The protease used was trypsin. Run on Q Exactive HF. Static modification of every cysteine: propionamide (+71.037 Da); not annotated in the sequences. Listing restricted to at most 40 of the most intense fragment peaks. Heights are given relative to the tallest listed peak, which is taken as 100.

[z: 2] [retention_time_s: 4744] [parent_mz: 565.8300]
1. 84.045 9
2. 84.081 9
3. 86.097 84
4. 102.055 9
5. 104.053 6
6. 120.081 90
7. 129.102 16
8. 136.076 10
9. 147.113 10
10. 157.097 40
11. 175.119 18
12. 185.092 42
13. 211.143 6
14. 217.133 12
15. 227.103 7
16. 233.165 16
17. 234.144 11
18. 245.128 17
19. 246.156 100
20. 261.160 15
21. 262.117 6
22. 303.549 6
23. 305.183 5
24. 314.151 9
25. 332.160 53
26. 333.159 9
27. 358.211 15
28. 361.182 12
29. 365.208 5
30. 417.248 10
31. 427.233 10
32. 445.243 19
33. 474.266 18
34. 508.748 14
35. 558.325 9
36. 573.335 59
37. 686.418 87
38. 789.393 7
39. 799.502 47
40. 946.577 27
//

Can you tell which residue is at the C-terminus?
Arginine, symbol R.

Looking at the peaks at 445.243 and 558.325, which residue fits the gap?
Delta = 113.082; match: leucine or isoleucine (L/I) (residue mass 113.084).

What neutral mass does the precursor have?
1129.645 Da, i.e. (m/z − 1.00728) × 2.

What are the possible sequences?
SPFLLVLDAR (0.99)

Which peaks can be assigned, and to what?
[(86.097, "imm. L/I"), (120.081, "imm. F"), (157.097, "a2"), (175.119, "y1"), (185.092, "b2"), (217.133, "PF-CO internal"), (233.165, "FL-CO internal"), (245.128, "PF internal"), (246.156, "y2"), (261.160, "FL internal"), (314.151, "b3-H2O"), (332.160, "b3"), (358.211, "PFL internal"), (361.182, "y3"), (417.248, "a4"), (427.233, "b4-H2O"), (445.243, "b4"), (474.266, "y4"), (558.325, "b5"), (573.335, "y5"), (686.418, "y6"), (799.502, "y7"), (946.577, "y8")]

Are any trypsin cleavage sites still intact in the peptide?
Zero.

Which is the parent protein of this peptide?
Beta-carotene-15,15'-oxygenase (Q4ZHT0), residues 485 to 494; number of other genes with the same peptide: 1.